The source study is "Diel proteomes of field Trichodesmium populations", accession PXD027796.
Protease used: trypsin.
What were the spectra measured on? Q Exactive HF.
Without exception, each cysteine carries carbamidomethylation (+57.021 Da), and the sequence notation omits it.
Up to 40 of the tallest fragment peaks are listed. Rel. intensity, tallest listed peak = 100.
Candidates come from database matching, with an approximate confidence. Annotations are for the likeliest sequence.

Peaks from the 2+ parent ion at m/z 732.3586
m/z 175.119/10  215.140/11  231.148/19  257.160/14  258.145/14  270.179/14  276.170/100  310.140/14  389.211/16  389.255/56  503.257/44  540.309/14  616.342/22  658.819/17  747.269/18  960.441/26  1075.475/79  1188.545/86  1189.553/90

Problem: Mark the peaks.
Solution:
389.21  y3
503.26  y4
616.34  y5
960.44  y8
1075.48  y9
1188.55  y10
658.82  y11²⁺
276.17  b2
389.26  b3
1189.55  b10
257.16  y2-H2O
258.15  y2-NH3

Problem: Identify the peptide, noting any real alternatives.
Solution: FKIDNDDLNNQK (confidence 99%)

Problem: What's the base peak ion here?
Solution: Peak m/z 276.170 -> b2: the first 2 residues (FK), charge 1+.

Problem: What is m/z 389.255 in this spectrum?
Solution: m/z 389.255 is b3: the first 3 residues (FKI), charge 1+.

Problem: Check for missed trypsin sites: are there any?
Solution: 1 altogether: after K2.

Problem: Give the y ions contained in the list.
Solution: y3, y4, y5, y8, y9, y10 and y11.